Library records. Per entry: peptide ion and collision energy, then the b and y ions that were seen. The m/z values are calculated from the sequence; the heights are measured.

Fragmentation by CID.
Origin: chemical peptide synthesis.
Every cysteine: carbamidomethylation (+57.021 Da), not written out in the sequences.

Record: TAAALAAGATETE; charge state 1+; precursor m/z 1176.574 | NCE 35
m/z=499.29 | relInt=5 | label=b6
m/z=570.32 | relInt=21 | label=b7
m/z=607.26 | relInt=7 | label=y6
m/z=627.35 | relInt=25 | label=b8
m/z=678.29 | relInt=33 | label=y7
m/z=698.38 | relInt=59 | label=b9
m/z=749.33 | relInt=25 | label=y8
m/z=799.43 | relInt=39 | label=b10
m/z=862.42 | relInt=15 | label=y9
m/z=928.47 | relInt=61 | label=b11
m/z=933.45 | relInt=8 | label=y10
m/z=1004.49 | relInt=11 | label=y11
m/z=1029.52 | relInt=100 | label=b12

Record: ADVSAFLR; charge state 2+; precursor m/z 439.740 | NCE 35
m/z=175.12 | relInt=12 | label=y1
m/z=187.07 | relInt=18 | label=b2
m/z=286.14 | relInt=32 | label=b3
m/z=288.20 | relInt=9 | label=y2
m/z=346.71 | relInt=38 | label=y6++
m/z=373.17 | relInt=18 | label=b4
m/z=404.22 | relInt=2 | label=y7++
m/z=435.27 | relInt=12 | label=y3
m/z=444.21 | relInt=5 | label=b5
m/z=506.31 | relInt=49 | label=y4
m/z=591.28 | relInt=5 | label=b6
m/z=593.34 | relInt=100 | label=y5
m/z=692.41 | relInt=41 | label=y6
m/z=704.36 | relInt=5 | label=b7
m/z=807.44 | relInt=2 | label=y7

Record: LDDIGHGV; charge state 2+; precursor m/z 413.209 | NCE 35
m/z=175.11 | relInt=3 | label=y2
m/z=185.10 | relInt=1 | label=y4++
m/z=229.12 | relInt=47 | label=b2
m/z=299.15 | relInt=2 | label=y6++
m/z=312.17 | relInt=3 | label=y3
m/z=326.16 | relInt=2 | label=b6++
m/z=344.15 | relInt=20 | label=b3
m/z=354.67 | relInt=8 | label=b7++
m/z=356.67 | relInt=1 | label=y7++
m/z=369.19 | relInt=48 | label=y4
m/z=457.23 | relInt=9 | label=b4
m/z=482.27 | relInt=18 | label=y5
m/z=597.30 | relInt=100 | label=y6
m/z=651.31 | relInt=4 | label=b6
m/z=708.33 | relInt=5 | label=b7
m/z=712.33 | relInt=26 | label=y7

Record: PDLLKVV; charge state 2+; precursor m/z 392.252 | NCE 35
m/z=118.09 | relInt=4 | label=y1
m/z=213.09 | relInt=68 | label=b2
m/z=217.15 | relInt=25 | label=y2
m/z=284.18 | relInt=2 | label=b5++
m/z=326.17 | relInt=35 | label=b3
m/z=333.71 | relInt=45 | label=b6++
m/z=343.73 | relInt=6 | label=y6++
m/z=345.25 | relInt=21 | label=y3
m/z=439.26 | relInt=21 | label=b4
m/z=458.33 | relInt=45 | label=y4
m/z=567.35 | relInt=24 | label=b5
m/z=571.42 | relInt=100 | label=y5
m/z=666.42 | relInt=13 | label=b6
m/z=686.44 | relInt=51 | label=y6

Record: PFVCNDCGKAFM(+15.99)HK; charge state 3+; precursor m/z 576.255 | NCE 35
m/z=245.13 | relInt=19 | label=b2
m/z=284.17 | relInt=2 | label=y2
m/z=344.20 | relInt=6 | label=b3
m/z=389.21 | relInt=2 | label=y6++
m/z=417.72 | relInt=2 | label=y7++
m/z=431.21 | relInt=1 | label=y3
m/z=497.73 | relInt=14 | label=y8++
m/z=504.23 | relInt=4 | label=b4
m/z=539.73 | relInt=3 | label=b9++
m/z=555.25 | relInt=54 | label=y9++
m/z=612.27 | relInt=8 | label=y10++
m/z=618.27 | relInt=6 | label=b5
m/z=648.78 | relInt=1 | label=b11++
m/z=649.31 | relInt=8 | label=y5
m/z=692.28 | relInt=23 | label=y11++
m/z=722.30 | relInt=1 | label=b12++
m/z=733.30 | relInt=47 | label=b6
m/z=741.82 | relInt=100 | label=y12++
m/z=777.41 | relInt=7 | label=y6
m/z=790.83 | relInt=15 | label=b13++
m/z=815.35 | relInt=36 | label=y13++
m/z=834.43 | relInt=2 | label=y7
m/z=893.33 | relInt=2 | label=b7
m/z=994.46 | relInt=2 | label=y8

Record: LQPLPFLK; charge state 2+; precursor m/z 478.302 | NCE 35
m/z=242.15 | relInt=40 | label=b2
m/z=357.73 | relInt=4 | label=y6++
m/z=504.32 | relInt=1 | label=y4
m/z=696.41 | relInt=2 | label=b6
m/z=714.45 | relInt=100 | label=y6

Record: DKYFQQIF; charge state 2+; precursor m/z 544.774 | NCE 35
m/z=166.09 | relInt=20 | label=y1
m/z=244.13 | relInt=9 | label=b2
m/z=279.17 | relInt=8 | label=y2
m/z=405.69 | relInt=12 | label=b6++
m/z=407.19 | relInt=17 | label=b3
m/z=462.23 | relInt=51 | label=b7++
m/z=535.29 | relInt=17 | label=y4
m/z=554.26 | relInt=12 | label=b4
m/z=682.36 | relInt=23 | label=y5
m/z=810.38 | relInt=34 | label=b6
m/z=845.42 | relInt=17 | label=y6
m/z=923.46 | relInt=100 | label=b7